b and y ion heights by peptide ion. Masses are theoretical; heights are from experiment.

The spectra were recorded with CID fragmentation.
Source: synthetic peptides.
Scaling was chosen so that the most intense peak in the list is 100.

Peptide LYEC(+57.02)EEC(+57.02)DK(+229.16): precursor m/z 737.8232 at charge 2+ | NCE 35
277.155=12 b2
376.276=41 y1
406.197=14 b3
455.213=6 y5 2+
491.303=45 y2
535.228=18 y6 2+
566.228=9 b4
599.750=59 y7 2+
651.333=100 y3
681.281=37 y8 2+
695.271=34 b5
780.376=61 y4
824.313=18 b6
909.419=33 y5
984.344=16 b7
1069.449=54 y6
1099.371=14 b8
1198.492=11 y7
1361.555=2 y8

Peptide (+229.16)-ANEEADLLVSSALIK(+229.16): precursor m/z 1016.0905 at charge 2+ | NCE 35
301.207=2 b1
376.276=30 y1
415.250=5 b2
489.360=17 y2
544.293=15 b3
602.444=15 y3
673.481=32 y4
744.373=11 b5
760.513=17 y5
847.545=53 y6
859.399=100 b6
946.613=37 y7
972.484=45 b7
1059.698=25 y8
1085.568=54 b8
1172.782=58 y9
1184.636=45 b9
1271.668=11 b10
1287.808=14 y10
1358.700=20 b11
1429.737=6 b12
1487.888=11 y12
1542.821=19 b13
1616.931=3 y13
1655.905=18 b14
1730.974=5 y14

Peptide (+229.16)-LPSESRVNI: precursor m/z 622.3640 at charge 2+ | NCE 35
343.254=37 b1
450.261=10 b6 2+
451.241=1 y8 2+
499.795=4 b7 2+
527.339=3 b3
556.817=51 b8 2+
588.346=35 y5
656.382=31 b4
717.389=1 y6
743.414=2 b5
804.421=2 y7
901.474=100 y8

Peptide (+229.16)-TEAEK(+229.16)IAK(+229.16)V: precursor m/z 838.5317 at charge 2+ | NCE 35
331.218=2 b1
460.260=8 b2
475.344=11 y2
508.865=19 y5 2+
531.298=3 b3
546.381=18 y3
565.845=4 b6 2+
573.387=1 y6 2+
601.363=6 b7 2+
608.905=25 y7 2+
659.465=10 y4
660.340=18 b4
673.426=5 y8 2+
779.992=100 b8 2+
1016.723=16 y5
1017.598=21 b5
1130.682=15 b6
1145.766=6 y6
1201.719=13 b7
1216.803=12 y7
1345.846=5 y8

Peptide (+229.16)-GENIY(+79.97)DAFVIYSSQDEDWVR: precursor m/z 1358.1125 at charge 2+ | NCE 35
416.234=5 b2
460.267=23 y3
530.277=13 b3
575.294=8 y4
642.778=2 y10 2+
643.361=12 b4
699.320=1 y11 2+
704.336=30 y5
748.854=2 y12 2+
819.363=7 y6
822.389=2 y13 2+
857.907=3 y14 2+
886.391=8 b5
915.421=2 y15 2+
947.422=9 y7
1001.418=87 b6
1034.454=20 y8
1036.936=4 y16 2+
1072.455=28 b7
1093.478=5 y17 2+
1121.486=41 y9
1150.499=3 y18 2+
1215.020=5 y19 2+
1219.523=45 b8
1284.549=80 y10
1318.592=100 b9
1397.633=50 y11
1431.676=48 b10
1496.702=30 y12
1594.739=18 b11
1643.770=16 y13
1681.771=2 b12
1714.807=62 y14
1768.803=2 b13
1829.834=7 y15
1896.862=3 b14

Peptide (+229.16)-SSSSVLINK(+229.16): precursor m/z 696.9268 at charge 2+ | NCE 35
317.202=17 b1
358.747=3 y4 2+
376.276=100 y1
404.234=15 b2
408.281=3 y5 2+
490.319=85 y2
491.266=46 b3
495.313=5 y7 2+
578.298=41 b4
603.403=85 y3
677.367=95 b5
716.487=77 y4
790.451=88 b6
815.555=23 y5
902.587=24 y6
903.535=74 b7
989.619=25 y7
1017.578=39 b8
1076.651=32 y8

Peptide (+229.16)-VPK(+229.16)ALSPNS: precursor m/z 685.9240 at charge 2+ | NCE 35
317.146=12 y3
329.239=43 b1
404.178=4 y4
426.291=1 b2
427.797=13 b4 2+
484.339=41 b5 2+
521.808=9 y8 2+
527.855=77 b6 2+
576.381=2 b7 2+
588.299=1 y6
633.403=48 b8 2+
783.549=3 b3
854.586=4 b4
945.557=2 y7
967.670=11 b5
1042.609=100 y8
1054.703=18 b6

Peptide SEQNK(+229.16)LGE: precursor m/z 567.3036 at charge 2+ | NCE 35
205.082=10 y2
217.082=5 b2
318.166=29 y3
338.216=1 y4 2+
345.140=8 b3
395.237=3 y5 2+
408.724=29 b5 2+
459.183=65 b4
465.266=100 b6 2+
493.777=32 b7 2+
523.788=12 y7 2+
675.424=11 y4
789.467=18 y5
816.441=65 b5
917.525=7 y6
929.525=15 b6
986.547=3 b7

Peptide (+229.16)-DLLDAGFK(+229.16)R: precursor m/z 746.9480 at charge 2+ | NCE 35
345.197=16 b1
404.256=31 y5 2+
458.281=8 b2
461.769=3 y6 2+
518.311=2 y7 2+
532.377=3 y2
571.365=9 b3
574.853=85 y8 2+
659.892=11 b8 2+
679.445=2 y3
686.392=100 b4
736.467=4 y4
757.429=3 b5
807.504=92 y5
814.451=2 b6
922.531=9 y6
961.519=2 b7
1035.615=5 y7
1148.699=8 y8
1318.777=7 b8

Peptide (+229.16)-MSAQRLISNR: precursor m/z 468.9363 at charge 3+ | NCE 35
175.119=25 y1
245.143=2 y4 2+
289.162=5 y2
301.685=2 y5 2+
361.211=10 b1
376.194=62 y3
379.735=8 y6 2+
402.223=81 b5 2+
443.764=9 y7 2+
448.243=36 b2
458.765=42 b6 2+
479.283=5 y8 2+
489.278=58 y4
515.307=61 b7 2+
519.280=43 b3
522.799=20 y9 2+
558.823=35 b8 2+
602.362=73 y5
615.845=100 b9 2+
647.338=18 b4
758.463=1 y6

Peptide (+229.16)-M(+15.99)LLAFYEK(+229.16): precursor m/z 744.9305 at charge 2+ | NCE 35
376.276=65 y1
377.206=34 b1
408.229=1 y4 2+
443.747=2 y5 2+
490.290=30 b2
500.289=8 y6 2+
505.318=33 y2
603.374=46 b3
668.382=67 y3
674.411=45 b4
815.450=82 y4
821.479=29 b5
886.487=100 y5
984.543=15 b6
999.571=63 y6
1112.655=57 y7
1113.585=51 b7

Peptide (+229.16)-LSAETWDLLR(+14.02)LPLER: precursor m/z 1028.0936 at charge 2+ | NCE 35
304.162=1 y2
343.254=16 b1
430.286=24 b2
455.795=5 y7 2+
501.323=12 b3
512.337=10 y8 2+
514.298=41 y4
569.851=3 y9 2+
627.382=32 y5
630.366=70 b4
662.890=3 y10 2+
713.414=37 y11 2+
714.906=22 b10 2+
731.414=41 b5
771.448=10 b11 2+
777.936=23 y12 2+
797.499=21 y6
813.454=19 y13 2+
819.974=15 b12 2+
856.970=24 y14 2+
876.516=41 b13 2+
910.583=13 y7
917.493=38 b6
941.038=100 b14 2+
1032.520=69 b7
1138.694=14 y9
1145.604=20 b8
1258.688=25 b9
1324.774=6 y10
1425.821=12 y11
1428.805=24 b10
1541.889=28 b11
1554.864=2 y12
1638.942=7 b12
1712.933=5 y14
1752.026=5 b13
1881.068=58 b14

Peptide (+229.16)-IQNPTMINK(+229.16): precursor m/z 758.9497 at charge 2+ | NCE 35
343.254=44 b1
376.276=98 y1
471.313=47 b2
490.319=65 y2
585.356=74 b3
603.403=67 y3
682.409=12 b4
734.443=23 y4
783.456=14 b5
835.491=7 y5
914.497=49 b6
932.544=100 y6
1027.581=49 b7
1046.587=40 y7
1141.624=58 b8
1174.645=63 y8

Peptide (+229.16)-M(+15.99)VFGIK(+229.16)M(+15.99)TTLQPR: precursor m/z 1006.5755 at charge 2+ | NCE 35
358.208=15 y6 2+
377.206=46 b1
400.230=46 y3
431.726=5 y7 2+
476.274=34 b2
513.314=37 y4
610.355=32 y8 2+
614.362=71 y5
623.342=61 b3
649.374=27 b7 2+
666.897=2 y9 2+
680.364=29 b4
695.408=39 y10 2+
699.898=24 b8 2+
715.410=32 y6
750.422=24 b9 2+
768.942=63 y11 2+
793.448=37 b5
806.964=17 b10 2+
818.476=80 y12 2+
862.445=66 y7
870.993=100 b11 2+
919.520=59 b12 2+
1150.706=51 b6
1219.703=76 y8
1297.741=20 b7
1332.787=7 y9
1389.809=98 y10
1499.837=20 b9
1536.877=71 y11
1612.921=80 b10
1635.945=37 y12
1740.979=63 b11
1838.032=24 b12